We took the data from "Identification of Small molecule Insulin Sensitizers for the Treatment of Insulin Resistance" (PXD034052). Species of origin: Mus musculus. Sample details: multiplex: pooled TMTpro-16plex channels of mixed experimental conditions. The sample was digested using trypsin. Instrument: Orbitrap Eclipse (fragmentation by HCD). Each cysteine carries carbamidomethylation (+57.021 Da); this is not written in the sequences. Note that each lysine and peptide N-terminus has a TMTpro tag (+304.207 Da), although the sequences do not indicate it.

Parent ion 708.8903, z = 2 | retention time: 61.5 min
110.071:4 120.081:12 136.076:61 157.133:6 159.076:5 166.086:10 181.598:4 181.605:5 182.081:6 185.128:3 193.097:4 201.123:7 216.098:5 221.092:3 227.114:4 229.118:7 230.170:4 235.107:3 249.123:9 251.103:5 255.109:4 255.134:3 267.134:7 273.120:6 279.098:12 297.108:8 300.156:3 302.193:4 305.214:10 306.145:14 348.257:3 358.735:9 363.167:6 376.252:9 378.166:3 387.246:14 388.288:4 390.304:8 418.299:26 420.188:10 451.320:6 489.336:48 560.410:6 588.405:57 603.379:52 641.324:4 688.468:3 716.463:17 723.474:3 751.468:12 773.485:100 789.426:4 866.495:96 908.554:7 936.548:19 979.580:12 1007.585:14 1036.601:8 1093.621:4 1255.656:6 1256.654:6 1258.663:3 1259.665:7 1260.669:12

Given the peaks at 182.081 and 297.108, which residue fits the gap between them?
Gap: 115.027 | Match: aspartate (D) | Residue mass: 115.027

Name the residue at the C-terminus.
Tyrosine, symbol Y.

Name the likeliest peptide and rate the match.
1. ALNLGYALDY	99%

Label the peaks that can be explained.
182.081 -> y1; 297.108 -> y2; 376.252 -> b1; 489.336 -> b2; 603.379 -> b3; 716.463 -> b4; 773.485 -> b5; 936.548 -> b6; 1007.585 -> b7; 279.098 -> y2-H2O; 348.257 -> a1; 688.468 -> a4; 908.554 -> a6; 157.133 -> internal-AL-CO; 185.128 -> internal-AL; 193.097 -> internal-GY-CO; 201.123 -> internal-LD-CO; 221.092 -> internal-GY; 229.118 -> internal-LD; 235.107 -> internal-YA; 300.156 -> internal-ALD; 136.076 -> Imm-Y; 305.214 -> cleaved tag

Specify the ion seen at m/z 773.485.
The signal at m/z 773.485 is annotated b5: the first 5 residues (ALNLG), charge 1+.